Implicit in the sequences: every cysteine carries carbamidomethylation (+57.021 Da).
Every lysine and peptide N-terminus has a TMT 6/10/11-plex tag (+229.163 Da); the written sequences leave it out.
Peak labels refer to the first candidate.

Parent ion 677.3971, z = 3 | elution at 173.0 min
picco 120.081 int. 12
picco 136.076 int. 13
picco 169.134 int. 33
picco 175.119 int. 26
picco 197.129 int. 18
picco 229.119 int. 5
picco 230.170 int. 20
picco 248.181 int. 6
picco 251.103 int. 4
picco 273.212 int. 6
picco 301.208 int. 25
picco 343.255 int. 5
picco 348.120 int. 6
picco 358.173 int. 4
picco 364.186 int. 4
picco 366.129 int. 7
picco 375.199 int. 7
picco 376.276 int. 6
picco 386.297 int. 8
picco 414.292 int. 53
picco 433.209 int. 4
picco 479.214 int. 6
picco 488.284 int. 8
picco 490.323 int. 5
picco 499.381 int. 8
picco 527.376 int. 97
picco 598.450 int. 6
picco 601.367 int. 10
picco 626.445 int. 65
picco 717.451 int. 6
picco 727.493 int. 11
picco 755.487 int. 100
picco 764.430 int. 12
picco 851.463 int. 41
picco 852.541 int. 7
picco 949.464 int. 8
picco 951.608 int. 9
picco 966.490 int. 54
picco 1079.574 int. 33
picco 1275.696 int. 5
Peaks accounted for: Imm-Y (136.08), PV-CO internal (169.13), y1 (175.12), PV internal (197.13), VE internal (229.12), cleaved tag (230.17), SY internal (251.10), a1 (273.21), b1 (301.21), N[Deamidated]SY-H2O internal (348.12), y3-NH3 (358.17), SYL internal (364.19), N[Deamidated]SY internal (366.13), y3 (375.20), a2 (386.30), b2 (414.29), IN[Deamidated]SY internal (479.21), y4 (488.28), a3 (499.38), b3 (527.38), a4 (598.45), y5 (601.37), b4 (626.45), a5 (727.49), b5 (755.49), y6 (764.43), y7 (851.46), b6 (852.54), y8-NH3 (949.46), b7 (951.61), y8 (966.49), y9 (1079.57), y11 (1275.70)
Best hit: ALLVEPVIN[Deamidated]SYLLAER
Confidence: very strong
Theoretical neutral mass: 2029.1662 Da
Error: +1.6 ppm
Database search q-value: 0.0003
Protein match: Protein-glutamine gamma-glutamyltransferase 2 (TGM2, P21980)
Position in protein: 565-580
Neutral mass: 2029.169 Da

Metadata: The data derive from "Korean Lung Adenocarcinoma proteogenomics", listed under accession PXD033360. Biological source: Homo sapiens. Digest: trypsin. Mass spectrometer: Q Exactive. Fragmentation method: HCD.